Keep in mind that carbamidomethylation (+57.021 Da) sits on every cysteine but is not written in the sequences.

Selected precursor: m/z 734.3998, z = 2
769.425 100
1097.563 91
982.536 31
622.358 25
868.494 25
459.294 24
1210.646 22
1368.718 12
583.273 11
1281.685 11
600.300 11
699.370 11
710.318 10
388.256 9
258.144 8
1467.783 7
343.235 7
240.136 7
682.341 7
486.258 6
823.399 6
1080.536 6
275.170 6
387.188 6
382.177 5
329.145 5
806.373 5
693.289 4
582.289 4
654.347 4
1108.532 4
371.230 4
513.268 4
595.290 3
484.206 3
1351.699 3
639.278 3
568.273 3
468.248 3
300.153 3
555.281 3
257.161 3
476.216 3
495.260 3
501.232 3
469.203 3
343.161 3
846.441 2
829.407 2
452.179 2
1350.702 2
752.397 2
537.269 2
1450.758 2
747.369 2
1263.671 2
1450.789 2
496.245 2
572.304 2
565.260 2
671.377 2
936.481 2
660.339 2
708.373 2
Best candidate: VSAIDNVFYAIQK (very strong)
Mods: none; Error: +5.5 ppm; Bonds covered: 11 of 12; Precursor neutral mass: 1466.785 Da; Residues the ladder does not order: Q12-K13
Explained peaks: b3-H2O 240.136, y2-H2O 257.161, b3 258.144, y2 275.170, int(DNV) 329.145, int(IDN) 343.161, a4 343.235, b4 371.230, int(FYA) 382.177, int(SAID) 387.188, y3 388.256, y4 459.294, b5-H2O 468.248, int(DNVF) 476.216, b5 486.258, int(FYAI) 495.260, a6 572.304, b6-H2O 582.289, b6-NH3 583.273, b6 600.300, y5 622.358, a7 671.377, b7-NH3 682.341, b7 699.370, y6-NH3 752.397, y6 769.425, b8-NH3 829.407, b8 846.441, y7 868.494, y8 982.536, b10 1080.536, y9 1097.563, y10 1210.646, y11-H2O 1263.671, y11 1281.685, y12-H2O 1350.702, y12-NH3 1351.699, y12 1368.718, parent 1467.783

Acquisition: organism=Chryseobacterium nematophagum. Conditions of this sample: material: culture supernatant (secreted proteins); genotype: wild type; time: overnight culture; extract: TCA precipitation. Peptides were produced with trypsin as the protease. What were the spectra measured on? timsTOF HT.